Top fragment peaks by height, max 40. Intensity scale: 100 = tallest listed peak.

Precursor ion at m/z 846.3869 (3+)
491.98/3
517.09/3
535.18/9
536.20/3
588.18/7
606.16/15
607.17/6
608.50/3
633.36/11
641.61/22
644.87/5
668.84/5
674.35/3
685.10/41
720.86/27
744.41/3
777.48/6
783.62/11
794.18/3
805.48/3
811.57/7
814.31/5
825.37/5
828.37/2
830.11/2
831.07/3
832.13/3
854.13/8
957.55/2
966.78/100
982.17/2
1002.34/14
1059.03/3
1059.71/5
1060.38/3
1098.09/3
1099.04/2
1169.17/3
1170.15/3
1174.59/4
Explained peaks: 633.36: y3 +PC[Carbamidomethyl]K[TMT6plex], 641.61: y9++, 685.10: y10++ +S, 805.48: y13++ +GLA, 854.13: y14++ +P, 966.78: y16++ +PQ, 1002.34: y17++ +A, 1059.71: y18++ +D, 1174.59: y20++ +ET, 783.62: y20+++, 535.18: b4, 606.16: b5 +A, 517.09: b4-H2O, 588.18: b5-H2O, 814.31: b7-NH3, 607.17: b5 M+1
Interpretation: [Acetyl]-M[Oxidation]ETDAPQPGLASPDSPHDPC[Carbamidomethyl]K[TMT6plex]
Est. probability: 0.99
Mods: acetylation on the N-terminus, oxidation on M1, carbamidomethylation on C20 and a TMT 6/10/11-plex tag on K21; Molecular formula: C103[13C]4H166N27[15N]O39S2; Theoretical neutral mass: 2536.1413 Da; Mass error: -1.0 ppm; Protein: RNA-binding protein Musashi homolog 1 (MSI1, O43347); Residues: 1-21; Order not fixed by the main ion series: E2-T3, P6-Q7, G9-A11, P13-D18, P19-K21

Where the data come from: The origin of the sample is Homo sapiens. Recorded for this sample: run type: fraction series; material: hiPSC-derived pancreatic endocrine cells and adult pancreatic islets (mixed in TMT pool); extract: basic pH reversed-phase peptide fraction. The digesting enzyme was trypsin. Instrument and fragmentation method: Orbitrap Fusion, CID. Expect fragment mass errors of up to 0.5 m/z.